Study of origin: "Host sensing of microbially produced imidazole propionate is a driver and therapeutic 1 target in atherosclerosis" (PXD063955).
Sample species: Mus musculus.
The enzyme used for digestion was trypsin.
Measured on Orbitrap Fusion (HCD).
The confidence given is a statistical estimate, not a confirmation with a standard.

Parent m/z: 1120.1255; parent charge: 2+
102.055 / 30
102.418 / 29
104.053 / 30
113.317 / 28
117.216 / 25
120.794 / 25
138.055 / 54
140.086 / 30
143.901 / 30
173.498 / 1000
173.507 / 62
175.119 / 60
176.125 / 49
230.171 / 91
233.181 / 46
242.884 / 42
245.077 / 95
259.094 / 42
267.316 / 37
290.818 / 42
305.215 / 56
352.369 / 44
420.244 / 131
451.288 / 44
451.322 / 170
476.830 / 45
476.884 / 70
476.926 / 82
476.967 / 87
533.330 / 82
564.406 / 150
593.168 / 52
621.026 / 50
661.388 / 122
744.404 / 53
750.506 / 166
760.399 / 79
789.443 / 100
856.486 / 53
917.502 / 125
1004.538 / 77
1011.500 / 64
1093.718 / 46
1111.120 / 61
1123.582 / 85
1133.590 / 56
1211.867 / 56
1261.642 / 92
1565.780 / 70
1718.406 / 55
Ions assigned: {"451.322": "y_1 +K(+304.21)", "564.406": "y_2 +L", "750.506": "y_4 +SV", "420.244": "b_1 +(+304.21)-D", "533.330": "b_2 +L", "661.388": "b_3 +Q", "789.443": "b_4 +Q", "917.502": "b_5 +Q", "1004.538": "b_6 +S", "1133.590": "b_7 +E", "1261.642": "b_8 +Q", "1111.120": "parent-H2O++", "102.055": "E immonium", "305.215": "whole tag"}
Proposed peptide: (+304.21)-DLQQQSEQLDSVLK(+304.21), probability 99%
Mods: a TMTpro tag on the N-terminus and a TMTpro tag on K14
Chemical formula: C84[13C]14H165N21[15N]4O33
Monoisotopic mass: 2238.2353 Da
Mass error: +0.5 ppm
Matched intensity: 33%
Backbone bonds with an ion: 11 of 13
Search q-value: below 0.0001
From protein: Synaptosomal-associated protein 47 (Snap47, Q8R570)
Position in protein: 139-152
Taxon: Mus musculus
Neutral mass: 2238.236 Da